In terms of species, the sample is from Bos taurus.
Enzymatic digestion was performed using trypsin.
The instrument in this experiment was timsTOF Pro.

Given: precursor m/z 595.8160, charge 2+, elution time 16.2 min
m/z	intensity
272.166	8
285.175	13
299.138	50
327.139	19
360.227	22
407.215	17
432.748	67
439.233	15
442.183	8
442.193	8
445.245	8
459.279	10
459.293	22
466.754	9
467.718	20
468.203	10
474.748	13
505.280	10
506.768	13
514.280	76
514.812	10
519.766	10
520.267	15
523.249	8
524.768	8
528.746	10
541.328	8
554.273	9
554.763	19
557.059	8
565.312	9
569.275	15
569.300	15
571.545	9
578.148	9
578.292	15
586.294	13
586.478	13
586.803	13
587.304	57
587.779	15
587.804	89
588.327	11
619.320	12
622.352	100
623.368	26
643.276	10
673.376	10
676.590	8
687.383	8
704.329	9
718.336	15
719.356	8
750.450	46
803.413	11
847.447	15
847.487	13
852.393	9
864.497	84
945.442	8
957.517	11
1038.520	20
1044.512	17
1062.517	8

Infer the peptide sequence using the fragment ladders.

At charge 2+, a precursor m/z of 595.8160 gives a neutral mass of 1189.617 Da.

y series | from C-terminus | start H2O + H+ (19.018):
y ion 360.227: +341.209 = residues not identified by this step
y ion 459.293: +99.066 = V
y ion 622.352: +163.059 = Y
y ion 750.450: +128.098 = K
y ion 864.497: +114.047 = N
Spacing between the final y ion and MH+: 326.13 = tentatively Y + Y

b ions: N-terminus first, starting mass one proton (1.007):
b2 327.139: +326.132 = tentatively Y + Y
b4 569.275: +242.136 = a gap, perhaps E + L/I, or K + N
b ion 945.442: +376.167 = residues not identified by this step
b ion 1044.512: +99.070 = V
From the final b ion to the full peptide (MH+, water subtracted): 128.10 = K

From b 945.442, y 360.227 and the neutral mass: 114.04 = N

These steps get as far as <gap 326.132>NKYVNVK, leaving the gaps open.

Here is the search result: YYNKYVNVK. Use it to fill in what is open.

326.132: YY, 326.127 by calculation
Its calculated mass is 1189.613 Da, and the precursor gives 1189.617.

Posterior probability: 99%
Fragment matches:
y5 622.35
y7 864.50
y8++ 514.28
y7++ 432.75
p-NH3++ 587.30
a2 299.14
y6 750.45
y4 459.29
y3 360.23
b2 327.14
b8 1044.51
b4 569.28
p-H2O++ 586.80
internal NKYV 505.28
b7 945.44